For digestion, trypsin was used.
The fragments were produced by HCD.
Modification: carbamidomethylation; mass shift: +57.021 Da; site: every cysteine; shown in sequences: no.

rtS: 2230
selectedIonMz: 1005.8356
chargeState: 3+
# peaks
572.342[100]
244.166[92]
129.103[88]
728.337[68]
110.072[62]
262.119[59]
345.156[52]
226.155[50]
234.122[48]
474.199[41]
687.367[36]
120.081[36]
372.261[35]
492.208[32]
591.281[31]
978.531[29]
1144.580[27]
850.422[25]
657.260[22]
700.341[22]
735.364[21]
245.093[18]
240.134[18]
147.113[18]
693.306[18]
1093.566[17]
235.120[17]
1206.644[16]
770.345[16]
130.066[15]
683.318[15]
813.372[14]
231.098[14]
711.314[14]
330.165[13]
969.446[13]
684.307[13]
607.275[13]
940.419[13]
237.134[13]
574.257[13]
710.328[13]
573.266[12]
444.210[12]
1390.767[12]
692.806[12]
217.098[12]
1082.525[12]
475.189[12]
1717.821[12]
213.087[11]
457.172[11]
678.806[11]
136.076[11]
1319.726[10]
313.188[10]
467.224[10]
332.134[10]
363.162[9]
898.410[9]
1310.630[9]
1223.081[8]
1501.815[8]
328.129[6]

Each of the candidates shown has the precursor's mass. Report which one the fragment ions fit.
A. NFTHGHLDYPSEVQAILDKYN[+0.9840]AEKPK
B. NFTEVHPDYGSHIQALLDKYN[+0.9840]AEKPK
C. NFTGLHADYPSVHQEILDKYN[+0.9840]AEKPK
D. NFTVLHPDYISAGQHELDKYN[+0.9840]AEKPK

B fits best.

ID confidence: very strong
Labelled peaks:
* 110.072 = imm. H
* 120.081 = imm. F
* 129.103 = y(1)-H2O
* 136.076 = imm. Y
* 147.113 = y(1)
* 213.087 = internal PD
* 226.155 = y(2)-H2O
* 231.098 = internal TE
* 234.122 = a(2)
* 235.120 = internal HP
* 237.134 = internal VH
* 244.166 = y(2)
* 245.093 = b(2)-NH3
* 262.119 = b(2)
* 313.188 = internal IQA
* 330.165 = internal TEV
* 345.156 = b(3)-H2O
* 363.162 = b(3)
* 372.261 = y(3)
* 444.210 = internal N[+0.9840]AEK
* 467.224 = internal TEVH
* 474.199 = b(4)-H2O
* 475.189 = b(4)-NH3
* 492.208 = b(4)
* 572.342 = y(5)
* 573.266 = b(5)-H2O
* 574.257 = b(5)-NH3
* 591.281 = b(5)
* 657.260 = internal PDYGSH
* 687.367 = y(6)
* 692.806 = b(12)^2+
* 693.306 = b(12)^2+ 13C
* 700.341 = a(6)
* 710.328 = b(6)-H2O
* 711.314 = b(6)-NH3
* 728.337 = b(6)
* 813.372 = b(14)^2+
* 850.422 = y(7)
* 940.419 = b(8)
* 978.531 = y(8)
* 1093.566 = y(9)
* 1144.580 = y(20)^2+
* 1206.644 = y(10)
* 1319.726 = y(11)
* 1390.767 = y(12)
* 1501.815 = y(13)-NH3